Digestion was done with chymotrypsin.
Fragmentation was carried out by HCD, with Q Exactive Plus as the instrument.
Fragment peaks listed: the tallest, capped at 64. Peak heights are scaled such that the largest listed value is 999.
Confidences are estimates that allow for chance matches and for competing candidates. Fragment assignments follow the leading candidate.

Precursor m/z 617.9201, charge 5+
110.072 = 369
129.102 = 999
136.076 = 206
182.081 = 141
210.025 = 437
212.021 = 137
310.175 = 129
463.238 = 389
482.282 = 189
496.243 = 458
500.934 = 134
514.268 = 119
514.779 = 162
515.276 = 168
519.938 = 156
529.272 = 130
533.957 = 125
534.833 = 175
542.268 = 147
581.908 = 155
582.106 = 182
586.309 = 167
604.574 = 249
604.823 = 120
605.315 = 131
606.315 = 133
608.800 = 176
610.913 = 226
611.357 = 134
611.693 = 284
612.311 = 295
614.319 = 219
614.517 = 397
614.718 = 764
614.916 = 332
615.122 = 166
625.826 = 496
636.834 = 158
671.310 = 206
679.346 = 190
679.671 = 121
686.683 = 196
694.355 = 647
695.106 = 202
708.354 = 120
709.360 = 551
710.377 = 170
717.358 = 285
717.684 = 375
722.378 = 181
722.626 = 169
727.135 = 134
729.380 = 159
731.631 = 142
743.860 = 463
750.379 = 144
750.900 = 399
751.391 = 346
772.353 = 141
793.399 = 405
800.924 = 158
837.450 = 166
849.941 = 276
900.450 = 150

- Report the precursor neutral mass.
  Mass (neutral) 3084.564 Da, computed as (m/z − 1.00728) × 5.

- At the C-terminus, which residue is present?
  Tyrosine, i.e. Y.

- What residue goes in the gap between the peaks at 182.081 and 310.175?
  The match is lysine (K): gap 128.094, residue mass 128.095.

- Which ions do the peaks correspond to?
  182.081 y1 +Y
310.175 y2 +K
709.360 y6
837.450 y7 +K
625.826 y11++
694.355 y12++ +H
463.238 y12+++
750.900 y13++ +L
500.934 y13+++
533.957 y14+++ +V
686.683 y18+++
729.380 y19+++ +K
542.268 b5
671.310 b6 +E
772.353 b7 +T
900.450 b8 +K
514.779 b9++ +K
743.860 b13++
496.243 b13+++
793.399 b14++ +V
529.272 b14+++
849.941 b15++ +L
679.346 b18+++ +HAE
717.358 b19+++ +N
750.379 b20+++ +V
514.268 a5
614.319 precursor-H2O^5
614.517 precursor-NH3^5
110.072 imm(H)
136.076 imm(Y)
515.276 b9++ isotope
614.718 precursor-NH3^5 isotope
614.916 precursor-NH3^5 2nd isotope
615.122 precursor-NH3^5 3rd isotope

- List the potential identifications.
  AQARDETKKTQNDVLHAENVKAGRDKY
Probability: 99%

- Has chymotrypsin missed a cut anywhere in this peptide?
  1 missed: after L15.

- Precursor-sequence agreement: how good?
  Calc. m/z 617.9213, error -1.9 ppm.

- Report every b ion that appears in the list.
  b5, b6, b7, b8, b9, b13, b14, b15, b18, b19 and b20.

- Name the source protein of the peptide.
  Radixin (RDX, P35241), residues 536 to 562.